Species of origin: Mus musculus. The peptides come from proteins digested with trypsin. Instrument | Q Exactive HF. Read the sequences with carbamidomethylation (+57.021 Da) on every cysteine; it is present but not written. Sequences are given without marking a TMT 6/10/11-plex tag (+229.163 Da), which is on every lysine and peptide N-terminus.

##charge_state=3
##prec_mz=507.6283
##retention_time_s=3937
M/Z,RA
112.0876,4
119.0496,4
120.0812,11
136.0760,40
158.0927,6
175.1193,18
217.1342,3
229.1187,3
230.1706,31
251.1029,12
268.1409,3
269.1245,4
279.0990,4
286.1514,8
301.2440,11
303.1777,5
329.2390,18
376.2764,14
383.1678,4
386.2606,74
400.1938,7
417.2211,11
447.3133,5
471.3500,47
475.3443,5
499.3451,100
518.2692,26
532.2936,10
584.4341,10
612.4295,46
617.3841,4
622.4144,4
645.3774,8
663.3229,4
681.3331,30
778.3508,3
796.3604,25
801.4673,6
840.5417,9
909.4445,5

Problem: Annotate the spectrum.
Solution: 175.1193 is y1, 303.1777 is y2, 417.2211 is y3, 518.2692 is y4, 681.3331 is y5, 796.3604 is y6, 909.4445 is y7, 329.2390 is b1, 386.2606 is b2, 499.3451 is b3, 612.4295 is b4, 840.5417 is b6, 158.0927 is y1-NH3, 286.1514 is y2-NH3, 400.1938 is y3-NH3, 663.3229 is y5-H2O, 778.3508 is y6-H2O, 301.2440 is a1, 471.3500 is a3, 584.4341 is a4, 229.1187 is internal LD, 251.1029 is internal DY-CO, 279.0990 is internal DY, 112.0876 is imm R-NH3, 136.0760 is imm Y, 230.1706 is intact tag

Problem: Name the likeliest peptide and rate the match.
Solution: {"VGILLDYTNQR": 0.99}